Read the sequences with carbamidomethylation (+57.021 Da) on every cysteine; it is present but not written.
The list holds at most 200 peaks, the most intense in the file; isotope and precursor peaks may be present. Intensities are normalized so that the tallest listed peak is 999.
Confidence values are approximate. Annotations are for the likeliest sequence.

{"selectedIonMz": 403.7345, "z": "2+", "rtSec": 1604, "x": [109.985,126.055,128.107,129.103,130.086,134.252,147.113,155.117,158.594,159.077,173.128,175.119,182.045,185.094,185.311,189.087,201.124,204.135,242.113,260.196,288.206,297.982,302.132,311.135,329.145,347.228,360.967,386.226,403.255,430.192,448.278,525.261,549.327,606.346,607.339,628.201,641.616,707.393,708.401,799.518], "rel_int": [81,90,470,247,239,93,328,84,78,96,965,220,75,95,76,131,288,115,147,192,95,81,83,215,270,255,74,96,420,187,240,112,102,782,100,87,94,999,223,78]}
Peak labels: 147.113 y1; 260.196 y2; 347.228 y3; 448.278 y4; 549.327 y5; 606.346 y6; 707.393 y7; 201.124 b2; 129.103 y1-H2O; 130.086 y1-NH3; 173.128 a2; 159.077 TG internal; 189.087 TS internal; 708.401 y7 isotope
Call: VTGTTSIK (confidence 99%)
Mods: none; Mass error: -0.1 ppm; Explained intensity: 58%; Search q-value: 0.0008; Neutral mass: 805.454 Da; Residues the ladder does not order: none

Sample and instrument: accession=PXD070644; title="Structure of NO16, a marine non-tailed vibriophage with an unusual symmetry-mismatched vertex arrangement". Species listed for the study: Vibrio anguillarum and Elsinorevirus NO16. Conditions of this sample: strain: NO16; material: purified virions; extract: S-Trap trypsin digestion; genome: MH730557. Digestion of the proteins employed trypsin. Acquisition: HCD on Orbitrap Exploris 240.